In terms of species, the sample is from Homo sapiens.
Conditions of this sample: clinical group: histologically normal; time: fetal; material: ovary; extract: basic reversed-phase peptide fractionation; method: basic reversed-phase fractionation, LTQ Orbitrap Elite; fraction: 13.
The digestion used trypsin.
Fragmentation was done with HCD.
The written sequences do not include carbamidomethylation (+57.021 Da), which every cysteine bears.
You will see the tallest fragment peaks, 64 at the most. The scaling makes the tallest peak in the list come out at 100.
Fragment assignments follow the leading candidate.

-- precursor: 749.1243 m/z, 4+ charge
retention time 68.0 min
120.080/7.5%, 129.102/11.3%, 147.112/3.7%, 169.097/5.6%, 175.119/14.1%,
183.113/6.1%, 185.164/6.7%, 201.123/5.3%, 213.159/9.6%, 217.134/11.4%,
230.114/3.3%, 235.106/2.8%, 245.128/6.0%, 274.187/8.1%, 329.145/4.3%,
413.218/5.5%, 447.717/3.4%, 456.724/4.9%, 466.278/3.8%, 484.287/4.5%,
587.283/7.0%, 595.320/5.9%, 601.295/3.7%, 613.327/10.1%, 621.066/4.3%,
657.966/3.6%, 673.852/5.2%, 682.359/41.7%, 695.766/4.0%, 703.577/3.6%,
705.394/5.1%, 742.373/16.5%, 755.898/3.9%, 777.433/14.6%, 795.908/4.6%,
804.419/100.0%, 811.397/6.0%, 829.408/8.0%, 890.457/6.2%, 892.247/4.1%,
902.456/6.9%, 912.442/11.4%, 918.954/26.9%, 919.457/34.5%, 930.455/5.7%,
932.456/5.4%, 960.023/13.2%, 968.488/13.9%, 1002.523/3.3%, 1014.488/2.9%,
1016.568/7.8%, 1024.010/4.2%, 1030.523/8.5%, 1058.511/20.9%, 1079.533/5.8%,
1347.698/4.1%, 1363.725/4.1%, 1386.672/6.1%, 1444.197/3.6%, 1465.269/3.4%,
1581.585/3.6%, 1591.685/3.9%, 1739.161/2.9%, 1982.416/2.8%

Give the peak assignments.
F immonium at 120.080 | int PA at 169.097 | y1 at 175.119 | a2 at 201.123 | int PF-CO at 217.134 | int TQ at 230.114 | int PF at 245.128 | int VGGD at 329.145 | int PFPA at 413.218 | b8-H2O 2+ at 456.724 | b4-H2O at 466.278 | b4 at 484.287 | int PAVFGD at 587.283 | b5-H2O at 595.320 | b5 at 613.327 | y12-NH3 2+ at 673.852 | y12 2+ at 682.359 | b6 at 742.373 | y13 2+ at 755.898 | y6 at 777.433 | y14-NH3 2+ at 795.908 | y14 2+ at 804.419 | b7-H2O at 811.397 | b7 at 829.408 | y16 2+ at 890.457 | a8 at 902.456 | b8-H2O at 912.442 | y17 2+ at 918.954 | y17 2+ 13C at 919.457 | b8 at 930.455 | y8-NH3 at 932.456 | y18 2+ at 968.488 | b19-NH3 2+ at 1014.488 | y19-NH3 2+ at 1024.010 | a9 at 1030.523 | b9 at 1058.511 | y9-NH3 at 1079.533 | y12 at 1363.725

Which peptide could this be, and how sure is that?
EVRVEESTQVGGDPFPAVFGDFLGRER (confidence 0.99)

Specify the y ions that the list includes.
y1, y6, y12, y13, y14, y16, y17 and y18.